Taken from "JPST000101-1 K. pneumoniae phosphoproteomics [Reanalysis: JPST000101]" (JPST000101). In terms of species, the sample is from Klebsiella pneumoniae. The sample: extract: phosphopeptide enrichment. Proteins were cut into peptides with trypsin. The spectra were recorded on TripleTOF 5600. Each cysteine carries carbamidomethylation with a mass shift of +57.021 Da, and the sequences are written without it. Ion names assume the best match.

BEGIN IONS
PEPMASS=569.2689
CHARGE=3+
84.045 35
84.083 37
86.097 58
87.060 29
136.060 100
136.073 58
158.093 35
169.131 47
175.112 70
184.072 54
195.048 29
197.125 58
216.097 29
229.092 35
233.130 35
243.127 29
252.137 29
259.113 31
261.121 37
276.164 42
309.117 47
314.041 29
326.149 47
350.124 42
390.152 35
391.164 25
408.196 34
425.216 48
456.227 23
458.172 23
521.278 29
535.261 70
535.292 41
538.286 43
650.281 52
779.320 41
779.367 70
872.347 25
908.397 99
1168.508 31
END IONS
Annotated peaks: 276.164 -> y(2) +TR | 535.261 -> y(4) +CV | 650.281 -> y(5) +D | 779.320 -> y(6) +E | 1168.508 -> y(9) +PYE | 229.092 -> b(2) +NN | 326.149 -> b(3) +P | 425.216 -> b(4) +V | 538.286 -> b(5) +I | 158.093 -> y(1)-NH3 | 309.117 -> b(3)-NH3 | 521.278 -> b(5)-NH3 | 84.045 -> imm(E-H2O) | 86.097 -> imm(L/I) | 136.073 -> imm(Y)
Candidate: NNPVIPYEEDCVTR, 99%
Mods: only the fixed ones
Chemical formula: C72H112N20O26S
Error: +4.2 ppm
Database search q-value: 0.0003
Observed mass: 1704.785 Da
Order taken from the database: P6-E8, C11-V12, T13-R14